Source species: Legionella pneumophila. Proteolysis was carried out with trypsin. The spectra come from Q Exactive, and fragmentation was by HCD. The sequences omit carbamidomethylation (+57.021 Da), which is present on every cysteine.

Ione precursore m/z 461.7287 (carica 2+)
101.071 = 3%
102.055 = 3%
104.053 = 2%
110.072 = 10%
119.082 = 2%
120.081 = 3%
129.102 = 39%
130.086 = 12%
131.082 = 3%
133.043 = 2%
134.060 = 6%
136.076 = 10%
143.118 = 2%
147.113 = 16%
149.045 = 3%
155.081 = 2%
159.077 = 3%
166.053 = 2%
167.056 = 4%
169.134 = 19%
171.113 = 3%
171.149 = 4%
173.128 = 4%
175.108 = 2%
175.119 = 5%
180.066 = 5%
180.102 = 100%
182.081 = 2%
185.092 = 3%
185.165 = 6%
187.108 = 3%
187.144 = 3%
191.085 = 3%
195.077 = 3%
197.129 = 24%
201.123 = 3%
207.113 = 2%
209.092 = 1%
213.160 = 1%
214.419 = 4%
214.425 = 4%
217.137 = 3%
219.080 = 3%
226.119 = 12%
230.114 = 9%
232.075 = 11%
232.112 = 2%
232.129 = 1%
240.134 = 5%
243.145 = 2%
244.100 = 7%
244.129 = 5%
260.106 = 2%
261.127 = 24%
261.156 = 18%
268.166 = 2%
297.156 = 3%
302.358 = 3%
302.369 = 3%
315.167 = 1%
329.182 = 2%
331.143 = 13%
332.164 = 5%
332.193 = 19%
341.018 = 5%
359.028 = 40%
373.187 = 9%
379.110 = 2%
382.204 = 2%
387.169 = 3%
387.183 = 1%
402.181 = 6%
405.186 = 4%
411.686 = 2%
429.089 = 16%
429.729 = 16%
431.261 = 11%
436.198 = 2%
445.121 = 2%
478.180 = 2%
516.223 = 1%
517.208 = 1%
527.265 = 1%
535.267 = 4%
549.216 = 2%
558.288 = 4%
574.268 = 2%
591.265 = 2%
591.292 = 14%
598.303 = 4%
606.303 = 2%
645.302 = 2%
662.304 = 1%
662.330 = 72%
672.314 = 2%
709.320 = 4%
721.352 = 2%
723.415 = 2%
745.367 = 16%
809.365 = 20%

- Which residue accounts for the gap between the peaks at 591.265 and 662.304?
  With a residue mass of 71.037, alanine (A) matches the gap of 71.039.

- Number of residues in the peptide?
  Its length is 8 residues.

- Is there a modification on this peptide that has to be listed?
  Yes, it bears oxidation on M2.

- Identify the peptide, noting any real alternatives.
  1) LM(+15.99)ACVANK - almost certain

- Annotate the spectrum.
  147.113 (y1), 261.156 (y2), 332.193 (y3), 431.261 (y4), 591.292 (y5), 662.330 (y6), 809.365 (y7), 405.186 (y7 2+), 261.127 (b2), 332.164 (b3), 591.265 (b5), 662.304 (b6), 129.102 (y1-H2O), 130.086 (y1-NH3), 243.145 (y2-H2O), 244.129 (y2-NH3), 315.167 (y3-NH3), 574.268 (y5-NH3), 645.302 (y6-NH3), 745.367 (y7-CH4SO), 373.187 (y7-CH4SO 2+), 197.129 (b2-CH4SO), 268.166 (b3-CH4SO), 527.265 (b5-CH4SO), 598.303 (b6-CH4SO), 429.729 (precursor-CH4SO 2+), 331.143 (int. ACV), 379.110 (int. M(+15.99)AC), 402.181 (int. ACVA), 478.180 (int. M(+15.99)ACV), 104.053 (immonium M), 133.043 (immonium C(cam))

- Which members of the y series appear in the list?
  y1, y2, y3, y4, y5, y6 and y7.

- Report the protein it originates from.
  Protease SohB (C3928_04975, A0A2S6F2E4), residues 157 to 164 (other genes whose proteins hold it: 1).

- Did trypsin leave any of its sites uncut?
  It has none.

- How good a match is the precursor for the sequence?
  Error +1.8 ppm vs. calculated m/z 461.7279.